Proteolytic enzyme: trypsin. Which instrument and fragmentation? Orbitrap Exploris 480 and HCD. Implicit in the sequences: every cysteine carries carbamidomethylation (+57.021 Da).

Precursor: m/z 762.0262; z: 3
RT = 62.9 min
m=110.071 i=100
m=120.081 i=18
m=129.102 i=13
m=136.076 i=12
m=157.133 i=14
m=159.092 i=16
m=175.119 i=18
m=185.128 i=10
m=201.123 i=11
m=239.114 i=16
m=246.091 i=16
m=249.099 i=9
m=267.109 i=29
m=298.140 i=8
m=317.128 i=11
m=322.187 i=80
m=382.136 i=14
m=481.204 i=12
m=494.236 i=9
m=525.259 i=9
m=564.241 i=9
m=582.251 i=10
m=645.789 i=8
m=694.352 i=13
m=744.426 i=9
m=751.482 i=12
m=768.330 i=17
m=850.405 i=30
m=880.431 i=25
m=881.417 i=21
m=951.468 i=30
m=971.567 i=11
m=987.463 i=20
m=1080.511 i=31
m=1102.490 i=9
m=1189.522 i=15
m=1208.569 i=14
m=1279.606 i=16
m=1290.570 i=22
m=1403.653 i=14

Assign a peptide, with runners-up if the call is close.
HEDVTWLLTSDHGNIEDFR
Confidence: very strong, 99%

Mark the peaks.
175.119 y1; 322.187 y2; 850.405 y7; 987.463 y8; 494.236 y8 2+; 1102.490 y9; 1189.522 y10; 1290.570 y11; 645.789 y11 2+; 1403.653 y12; 267.109 b2; 382.136 b3; 481.204 b4; 582.251 b5; 768.330 b6; 881.417 b7; 249.099 b2-H2O; 564.241 b5-H2O; 1279.606 b11-H2O; 239.114 a2; 201.123 VT internal; 110.071 immonium H; 120.081 immonium F; 159.092 immonium W

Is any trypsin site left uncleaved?
Zero missed sites.

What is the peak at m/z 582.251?
The peak at m/z 582.251 is b5: the first 5 residues (HEDVT), charge 1+.